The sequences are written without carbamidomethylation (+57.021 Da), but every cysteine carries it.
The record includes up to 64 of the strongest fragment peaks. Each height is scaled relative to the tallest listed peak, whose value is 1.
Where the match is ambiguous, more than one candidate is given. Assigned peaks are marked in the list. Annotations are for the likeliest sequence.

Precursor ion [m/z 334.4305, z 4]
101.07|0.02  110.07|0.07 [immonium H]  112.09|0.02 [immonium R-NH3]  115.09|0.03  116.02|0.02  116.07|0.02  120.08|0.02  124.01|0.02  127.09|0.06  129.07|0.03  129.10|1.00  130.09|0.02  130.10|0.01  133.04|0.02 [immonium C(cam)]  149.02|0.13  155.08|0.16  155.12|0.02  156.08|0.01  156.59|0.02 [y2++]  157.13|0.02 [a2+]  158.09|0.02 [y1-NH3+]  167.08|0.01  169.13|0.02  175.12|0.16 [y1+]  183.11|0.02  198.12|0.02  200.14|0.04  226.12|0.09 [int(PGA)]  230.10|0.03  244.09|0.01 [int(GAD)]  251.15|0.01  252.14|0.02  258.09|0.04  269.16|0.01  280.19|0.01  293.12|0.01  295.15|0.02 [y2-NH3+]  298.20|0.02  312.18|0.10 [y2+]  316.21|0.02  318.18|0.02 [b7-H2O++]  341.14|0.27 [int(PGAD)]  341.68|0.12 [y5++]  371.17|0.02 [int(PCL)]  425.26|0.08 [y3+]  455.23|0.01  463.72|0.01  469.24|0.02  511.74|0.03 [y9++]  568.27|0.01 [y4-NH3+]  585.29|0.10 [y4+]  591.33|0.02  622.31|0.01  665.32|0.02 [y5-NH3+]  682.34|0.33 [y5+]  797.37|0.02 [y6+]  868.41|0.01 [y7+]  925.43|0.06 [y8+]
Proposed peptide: LAKPGADPCLHR - 99%
PTMs: only the fixed ones | Chemical formula: C57H95N19O16S | Precursor error: +0.3 ppm | Backbone bonds with an ion: 9 of 11 | Protein match: Pro-epidermal growth factor (Egf, P07522) | Position in protein: 739-750 | Measured neutral mass: 1333.693 Da | Stretches of unproven order: L1-K3

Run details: Organism: Rattus norvegicus. Cleavage enzyme: trypsin.